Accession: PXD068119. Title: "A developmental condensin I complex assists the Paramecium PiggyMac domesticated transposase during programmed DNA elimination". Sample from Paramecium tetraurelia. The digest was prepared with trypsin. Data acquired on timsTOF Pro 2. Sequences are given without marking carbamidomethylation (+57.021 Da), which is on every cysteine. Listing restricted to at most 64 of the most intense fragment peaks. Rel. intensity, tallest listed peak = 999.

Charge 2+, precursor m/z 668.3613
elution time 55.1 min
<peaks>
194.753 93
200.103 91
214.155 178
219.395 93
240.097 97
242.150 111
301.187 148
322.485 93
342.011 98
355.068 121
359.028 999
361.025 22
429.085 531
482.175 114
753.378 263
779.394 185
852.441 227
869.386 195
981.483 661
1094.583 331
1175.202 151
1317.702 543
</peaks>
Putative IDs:
  QLIEVVETYGGK - 90%
Mods: none; Chemical formula: C60H98N14O20; Calculated monoisotopic mass: 1334.7082 Da; Explained intensity: 33%; Backbone bonds with an ion: 4 of 11; Organism: Paramecium tetraurelia; Precursor neutral mass: 1334.708 Da; Order not fixed by the main ion series: Q1-L2, V6-K12
Peak labels: a2 (214.16), b2 (242.15), y7 (753.38), y8 (852.44), y9 (981.48), y10 (1094.58)